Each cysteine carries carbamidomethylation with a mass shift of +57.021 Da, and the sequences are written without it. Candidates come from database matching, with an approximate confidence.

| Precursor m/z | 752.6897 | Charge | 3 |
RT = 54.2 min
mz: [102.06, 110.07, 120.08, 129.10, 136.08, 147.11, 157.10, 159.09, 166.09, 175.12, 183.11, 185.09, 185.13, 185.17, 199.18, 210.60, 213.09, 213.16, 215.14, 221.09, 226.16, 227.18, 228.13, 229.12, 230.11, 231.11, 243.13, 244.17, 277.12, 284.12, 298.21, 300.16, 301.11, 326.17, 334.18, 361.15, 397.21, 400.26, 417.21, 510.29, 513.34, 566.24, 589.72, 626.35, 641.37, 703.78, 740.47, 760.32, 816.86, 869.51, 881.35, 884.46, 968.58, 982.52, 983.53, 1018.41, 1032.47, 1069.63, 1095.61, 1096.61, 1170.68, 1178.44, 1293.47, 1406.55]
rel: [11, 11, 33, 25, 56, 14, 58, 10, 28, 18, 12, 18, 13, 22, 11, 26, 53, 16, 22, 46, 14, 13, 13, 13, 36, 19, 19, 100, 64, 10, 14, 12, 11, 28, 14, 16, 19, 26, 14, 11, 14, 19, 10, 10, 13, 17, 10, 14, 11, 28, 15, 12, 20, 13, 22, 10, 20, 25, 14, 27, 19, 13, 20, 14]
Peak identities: 102.06 (imm. E), 110.07 (imm. H), 129.10 (a2), 157.10 (b2), 175.12 (y1), 228.13 (b3), 284.12 (int. APD), 298.21 (int. LAL), 300.16 (int. DLA), 326.17 (int. PDL), 397.21 (int. APDL), 510.29 (int. PDLAL), 566.24 (y4), 589.72 (y9++), 703.78 (y11++), 760.32 (y12++), 816.86 (y13++), 881.35 (y7), 1018.41 (y8), 1032.47 (b19-H2O++), 1178.44 (y9), 1293.47 (y10), 1406.55 (y11)
Plausible peptides:
* VGAPDLALLIDCHEADMMER (0.99)
Modifications: only the fixed ones | Formula: C94H154N26O32S3 | Calculated mass: 2255.0385 Da | Bond coverage: 11 of 19 | Precursor neutral mass: 2255.047 Da | Residues the ladder does not order: V1-G2, P4-A7, E14-D16, M17-E19

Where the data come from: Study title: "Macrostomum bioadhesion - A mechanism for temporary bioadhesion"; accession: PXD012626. Sample from Macrostomum lignano. The sample: strain: DV1; material: tail tissue; extract: deglycosylated. Proteins were digested with trypsin. For these measurements the instrument was Q Exactive and fragmentation was done by HCD.